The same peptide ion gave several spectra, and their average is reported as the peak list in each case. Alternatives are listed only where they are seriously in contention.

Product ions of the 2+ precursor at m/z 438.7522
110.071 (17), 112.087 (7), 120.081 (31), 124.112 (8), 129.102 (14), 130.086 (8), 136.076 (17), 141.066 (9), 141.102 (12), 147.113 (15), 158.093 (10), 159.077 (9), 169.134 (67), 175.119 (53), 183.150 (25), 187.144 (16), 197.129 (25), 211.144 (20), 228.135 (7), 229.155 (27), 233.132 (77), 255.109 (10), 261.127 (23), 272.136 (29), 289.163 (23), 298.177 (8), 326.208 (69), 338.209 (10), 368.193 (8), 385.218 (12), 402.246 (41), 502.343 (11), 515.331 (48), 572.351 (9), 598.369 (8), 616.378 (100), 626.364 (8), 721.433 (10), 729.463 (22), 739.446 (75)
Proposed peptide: M[+15.9949]LTLLNR (99%)
Modified residues: oxidation on M1; Elemental formula: C37H69N11O11S; Monoisotopic mass: 875.4899 Da; Cleavages seen: 6 of 6; Order not shown by the fragments: none
Peak identities: y(5) 616.38, a(2) 233.13, y(1) 175.12, y(4) 515.33, y(3) 402.25, y(2)-17 272.14, b(2)-64 197.13, b(2) 261.13, y(2) 289.16, y(6) 729.46, y(3)-17 385.22, y(1)-17 158.09, y(5)-18 598.37, b(3)-64 298.18, immonium R-17 112.09, int(LN) 228.14

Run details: Species sampled: Escherichia coli. Fragmentation: HCD.